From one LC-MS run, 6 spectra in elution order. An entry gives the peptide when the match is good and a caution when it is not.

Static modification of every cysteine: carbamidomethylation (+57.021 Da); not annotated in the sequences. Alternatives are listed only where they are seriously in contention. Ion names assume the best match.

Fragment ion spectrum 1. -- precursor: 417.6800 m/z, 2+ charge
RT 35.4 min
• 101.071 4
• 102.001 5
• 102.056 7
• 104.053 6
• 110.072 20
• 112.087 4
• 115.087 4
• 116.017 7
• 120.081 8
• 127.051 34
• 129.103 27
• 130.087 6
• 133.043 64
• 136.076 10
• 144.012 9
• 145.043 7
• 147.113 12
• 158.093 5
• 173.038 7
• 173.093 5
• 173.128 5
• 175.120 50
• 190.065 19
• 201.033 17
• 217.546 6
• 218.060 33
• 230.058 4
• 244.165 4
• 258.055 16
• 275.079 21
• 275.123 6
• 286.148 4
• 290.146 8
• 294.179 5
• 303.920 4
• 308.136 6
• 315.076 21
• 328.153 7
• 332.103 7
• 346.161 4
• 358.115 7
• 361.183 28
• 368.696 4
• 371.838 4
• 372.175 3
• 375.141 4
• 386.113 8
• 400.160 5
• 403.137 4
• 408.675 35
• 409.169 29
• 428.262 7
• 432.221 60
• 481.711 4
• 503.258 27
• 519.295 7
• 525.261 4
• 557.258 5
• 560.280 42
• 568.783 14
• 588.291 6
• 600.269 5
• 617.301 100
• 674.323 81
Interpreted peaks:
| m/z | ion |
|---|---|
| 175.120 | y1 +R |
| 290.146 | y2 +D |
| 361.183 | y3 +A |
| 432.221 | y4 +A |
| 503.258 | y5 +A |
| 560.280 | y6 +G |
| 617.301 | y7 +G |
| 674.323 | y8 +G |
| 218.060 | b2 +CG |
| 275.079 | b3 +G |
| 332.103 | b4 +G |
| 403.137 | b5 +A |
| 158.093 | y1-NH3 |
| 600.269 | y7-NH3 |
| 133.043 | a1 |
| 190.065 | a2 |
| 408.675 | parent-H2O++ |
| 409.169 | parent-NH3++ |
| 112.087 | R-NH3 immonium |
Best match: CGGGAAADR, probability 99%
Theoretical neutral mass: 833.3450 Da
Peptide ends: one end was not made by the enzyme

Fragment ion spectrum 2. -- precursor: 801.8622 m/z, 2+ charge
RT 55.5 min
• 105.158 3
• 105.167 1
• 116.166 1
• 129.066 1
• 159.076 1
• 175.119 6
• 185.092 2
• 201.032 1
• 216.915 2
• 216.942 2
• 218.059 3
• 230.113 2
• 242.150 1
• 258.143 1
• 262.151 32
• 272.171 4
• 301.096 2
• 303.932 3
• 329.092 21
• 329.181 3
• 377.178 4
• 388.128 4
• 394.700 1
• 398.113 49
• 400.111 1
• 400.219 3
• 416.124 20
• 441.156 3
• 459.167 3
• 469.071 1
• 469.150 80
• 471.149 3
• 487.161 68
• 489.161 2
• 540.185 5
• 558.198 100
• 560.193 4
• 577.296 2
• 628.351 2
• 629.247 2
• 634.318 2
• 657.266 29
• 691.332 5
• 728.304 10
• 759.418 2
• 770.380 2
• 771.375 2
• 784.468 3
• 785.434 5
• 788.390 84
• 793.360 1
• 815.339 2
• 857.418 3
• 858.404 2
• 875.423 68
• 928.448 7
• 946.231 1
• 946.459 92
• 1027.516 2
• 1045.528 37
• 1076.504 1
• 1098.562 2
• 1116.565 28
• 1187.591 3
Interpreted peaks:
| m/z | ion |
|---|---|
| 175.119 | y1 +R |
| 262.151 | y2 +S |
| 377.178 | y3 +D |
| 577.296 | y5 +SI |
| 634.318 | y6 +G |
| 691.332 | y7 +G |
| 788.390 | y8 +P |
| 394.700 | y8++ |
| 875.423 | y9 +S |
| 946.459 | y10 +A |
| 1045.528 | y11 +V |
| 1116.565 | y12 +A |
| 218.059 | b2 +CG |
| 329.092 | b3 +Q[-17.0265] |
| 416.124 | b4 +S |
| 487.161 | b5 +A |
| 558.198 | b6 +A |
| 657.266 | b7 +V |
| 728.304 | b8 +A |
| 815.339 | b9 +S |
| 770.380 | y8-H2O |
| 857.418 | y9-H2O |
| 858.404 | y9-NH3 |
| 928.448 | y10-H2O |
| 1027.516 | y11-H2O |
| 1098.562 | y12-H2O |
| 398.113 | b4-H2O |
| 469.150 | b5-H2O |
| 540.185 | b6-H2O |
| 301.096 | a3 |
| 388.128 | a4 |
| 459.167 | a5 |
| 159.076 | SA internal |
| 185.092 | SP internal |
| 230.113 | SAA internal |
| 242.150 | AAV internal |
| 258.143 | VAS internal |
| 329.181 | SAAV internal |
Best match: CGQ[-17.0265]SAAVASPGGSIDSR, probability 75%; none of these, probability 25%

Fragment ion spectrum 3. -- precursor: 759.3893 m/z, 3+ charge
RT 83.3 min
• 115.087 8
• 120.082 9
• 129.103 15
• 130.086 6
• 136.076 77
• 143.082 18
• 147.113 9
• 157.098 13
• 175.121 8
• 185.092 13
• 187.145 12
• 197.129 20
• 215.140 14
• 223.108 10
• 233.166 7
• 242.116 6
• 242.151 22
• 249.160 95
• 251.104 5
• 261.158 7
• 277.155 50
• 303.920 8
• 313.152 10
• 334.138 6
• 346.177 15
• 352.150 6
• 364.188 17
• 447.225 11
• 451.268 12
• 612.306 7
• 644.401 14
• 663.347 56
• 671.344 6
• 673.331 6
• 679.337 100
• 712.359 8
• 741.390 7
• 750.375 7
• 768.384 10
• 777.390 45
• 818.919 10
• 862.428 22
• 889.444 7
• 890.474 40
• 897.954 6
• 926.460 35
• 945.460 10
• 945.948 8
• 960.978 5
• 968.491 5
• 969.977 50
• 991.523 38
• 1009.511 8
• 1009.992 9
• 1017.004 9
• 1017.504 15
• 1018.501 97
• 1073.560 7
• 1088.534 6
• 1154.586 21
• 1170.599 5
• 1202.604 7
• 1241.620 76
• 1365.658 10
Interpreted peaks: none
Best match: no peptide assigned

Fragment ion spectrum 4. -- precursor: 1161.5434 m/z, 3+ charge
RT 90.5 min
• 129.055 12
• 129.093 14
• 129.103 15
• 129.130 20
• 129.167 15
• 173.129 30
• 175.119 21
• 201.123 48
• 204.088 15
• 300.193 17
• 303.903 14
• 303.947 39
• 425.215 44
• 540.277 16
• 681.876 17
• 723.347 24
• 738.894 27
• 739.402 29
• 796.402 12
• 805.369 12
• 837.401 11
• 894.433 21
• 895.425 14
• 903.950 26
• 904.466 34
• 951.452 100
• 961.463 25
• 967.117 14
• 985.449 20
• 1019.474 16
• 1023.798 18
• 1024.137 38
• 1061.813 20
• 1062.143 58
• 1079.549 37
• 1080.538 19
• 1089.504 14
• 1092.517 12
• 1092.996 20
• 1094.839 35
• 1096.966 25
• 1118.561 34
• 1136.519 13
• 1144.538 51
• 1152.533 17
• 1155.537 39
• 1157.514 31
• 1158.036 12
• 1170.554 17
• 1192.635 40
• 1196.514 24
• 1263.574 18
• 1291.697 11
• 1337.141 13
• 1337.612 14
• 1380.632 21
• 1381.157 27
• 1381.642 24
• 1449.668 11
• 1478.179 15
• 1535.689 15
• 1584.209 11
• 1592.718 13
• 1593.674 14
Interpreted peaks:
| m/z | ion |
|---|---|
| 175.119 | y1 +R |
| 425.215 | y3 +SY |
| 837.401 | y7 |
| 894.433 | y8 +G |
| 951.452 | y9 +G |
| 1079.549 | y10 +K |
| 540.277 | y10++ |
| 1192.635 | y11 +L |
| 1291.697 | y12 +V |
| 681.876 | y13++ +A |
| 738.894 | y14++ +N |
| 796.402 | y15++ +D |
| 903.950 | y17++ +SQ |
| 961.463 | y18++ +D |
| 1092.517 | y20++ +FD |
| 1263.574 | y23++ +NVE |
| 1337.141 | y24++ +F |
| 1380.632 | y25++ +S |
| 1061.813 | y29+++ |
| 1094.839 | y30+++ +V |
| 201.123 | b2 +SI |
| 300.193 | b3 +V |
| 723.347 | b7 |
| 1170.554 | b11 |
| 895.425 | y17-NH3++ |
| 1152.533 | b11-H2O |
| 173.129 | a2 |
| 1155.537 | parent-H2O+++ |
| 739.402 | y14++ isotope |
| 1062.143 | y29+++ isotope |
Best match: SIVNN[+0.9840]GHSFNVEFDDSQDNAVLKGGPLSDSYR, probability 55%; SIVN[+0.9840]NGHSFNVEFDDSQDNAVLKGGPLSDSYR, probability 10%; none of these, probability 35%

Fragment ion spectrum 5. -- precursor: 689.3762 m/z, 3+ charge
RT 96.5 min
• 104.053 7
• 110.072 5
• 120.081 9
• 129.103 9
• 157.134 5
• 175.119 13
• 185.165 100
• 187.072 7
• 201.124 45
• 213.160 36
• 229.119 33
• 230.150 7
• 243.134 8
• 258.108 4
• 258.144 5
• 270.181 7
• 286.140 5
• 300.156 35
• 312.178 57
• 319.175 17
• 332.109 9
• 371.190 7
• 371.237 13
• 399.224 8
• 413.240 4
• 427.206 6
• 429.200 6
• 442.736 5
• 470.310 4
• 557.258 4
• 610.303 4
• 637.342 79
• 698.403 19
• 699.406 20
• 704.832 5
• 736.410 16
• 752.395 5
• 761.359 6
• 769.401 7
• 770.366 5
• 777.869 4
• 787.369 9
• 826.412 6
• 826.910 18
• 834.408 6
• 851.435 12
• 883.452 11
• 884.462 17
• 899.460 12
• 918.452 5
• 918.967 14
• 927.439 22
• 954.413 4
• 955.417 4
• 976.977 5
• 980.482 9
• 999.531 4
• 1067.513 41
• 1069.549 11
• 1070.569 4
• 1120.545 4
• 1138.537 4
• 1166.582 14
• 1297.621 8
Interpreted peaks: none
Best match: no peptide assigned

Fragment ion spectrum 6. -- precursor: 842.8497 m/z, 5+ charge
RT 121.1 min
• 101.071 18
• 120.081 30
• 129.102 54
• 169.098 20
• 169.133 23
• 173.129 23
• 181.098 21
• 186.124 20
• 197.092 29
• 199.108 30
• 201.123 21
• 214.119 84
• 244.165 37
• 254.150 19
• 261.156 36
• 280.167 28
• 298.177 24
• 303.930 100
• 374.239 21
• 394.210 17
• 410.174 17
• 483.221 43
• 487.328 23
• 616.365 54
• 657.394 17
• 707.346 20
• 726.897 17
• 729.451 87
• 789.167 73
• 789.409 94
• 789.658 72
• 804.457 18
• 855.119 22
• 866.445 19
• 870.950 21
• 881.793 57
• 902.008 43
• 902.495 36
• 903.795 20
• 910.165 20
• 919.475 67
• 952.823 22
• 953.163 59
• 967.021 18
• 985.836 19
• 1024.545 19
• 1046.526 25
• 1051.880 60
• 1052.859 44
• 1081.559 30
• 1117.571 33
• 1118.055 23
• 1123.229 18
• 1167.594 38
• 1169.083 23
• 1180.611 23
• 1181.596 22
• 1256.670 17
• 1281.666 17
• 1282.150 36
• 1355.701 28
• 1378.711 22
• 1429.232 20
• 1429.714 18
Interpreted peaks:
| m/z | ion |
|---|---|
| 261.156 | y2 +NK |
| 374.239 | y3 +L |
| 487.328 | y4 +L |
| 244.165 | y4++ |
| 616.365 | y5 +E |
| 729.451 | y6 +L |
| 1256.670 | y11 |
| 726.897 | y13++ +PV |
| 1180.611 | b21++ |
| 1378.711 | b25++ |
| 919.475 | b25+++ |
| 129.102 | y1-H2O |
| 199.108 | b2-NH3 |
| 254.150 | PVG internal |
| 483.221 | PVGND internal |
| 101.071 | Q immonium |
Best match: SKESDIM[+15.9949]TTNGVIHVVDKLLYPADIPVGNDQLLELLNK isolated at M+2, probability 55%; none of these, probability 45%

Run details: The material is from Mus musculus. Proximal and distal colonic epithelium of healthy wild-type mice were compared using a combined metabolomics, lipidomics and proteomics workflow. Each colon region was sampled from four mice in three biopsies each. The proteomics data are label-free. MTBE/MeOH/NH4Cl extraction; protein pellet lysed in urea, reduced, alkylated, trypsin digested, C18 desalted; nanoLC Q Exactive HF-X, DDA, positive mode. The sample: genotype: wild type; health: healthy. The enzyme used for digestion was trypsin. Run on Q Exactive HF-X, fragmented with HCD.